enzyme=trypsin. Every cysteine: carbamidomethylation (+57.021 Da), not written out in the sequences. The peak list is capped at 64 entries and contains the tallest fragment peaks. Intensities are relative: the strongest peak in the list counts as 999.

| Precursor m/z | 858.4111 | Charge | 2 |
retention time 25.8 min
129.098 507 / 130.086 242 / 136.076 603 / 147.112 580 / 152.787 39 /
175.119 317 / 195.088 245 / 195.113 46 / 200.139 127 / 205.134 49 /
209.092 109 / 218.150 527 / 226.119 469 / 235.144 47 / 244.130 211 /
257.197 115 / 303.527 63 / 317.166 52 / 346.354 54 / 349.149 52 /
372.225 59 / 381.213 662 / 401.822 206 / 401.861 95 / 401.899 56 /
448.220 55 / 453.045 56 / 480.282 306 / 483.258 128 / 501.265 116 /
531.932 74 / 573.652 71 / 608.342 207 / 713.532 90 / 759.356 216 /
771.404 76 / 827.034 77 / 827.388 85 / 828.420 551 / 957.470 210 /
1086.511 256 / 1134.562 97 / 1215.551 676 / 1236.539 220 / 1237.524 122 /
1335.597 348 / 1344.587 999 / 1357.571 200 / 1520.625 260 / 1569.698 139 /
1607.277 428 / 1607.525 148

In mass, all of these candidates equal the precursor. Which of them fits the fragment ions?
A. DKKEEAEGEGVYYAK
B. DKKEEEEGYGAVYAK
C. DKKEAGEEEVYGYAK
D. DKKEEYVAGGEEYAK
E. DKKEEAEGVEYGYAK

DKKEEEEGYGAVYAK, listed as B. Totals of matched b and y ions: 11 for A, 18 for B, 10 for C, 11 for D and 11 for E.

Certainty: 99%
Annotation: [(130.086, "y1-NH3"), (136.076, "imm(Y)"), (147.112, "y1"), (200.139, "y2-H2O"), (218.150, "y2"), (226.119, "b2-H2O"), (244.130, "b2"), (257.197, "internal KK"), (349.149, "internal GYGA"), (372.225, "b3"), (381.213, "y3"), (480.282, "y4"), (483.258, "b4-H2O"), (501.265, "b4"), (608.342, "y6"), (759.356, "b6"), (771.404, "y7"), (828.420, "y8"), (957.470, "y9"), (1086.511, "y10"), (1215.551, "y11"), (1236.539, "b11"), (1335.597, "b12"), (1344.587, "y12"), (1569.698, "b14")]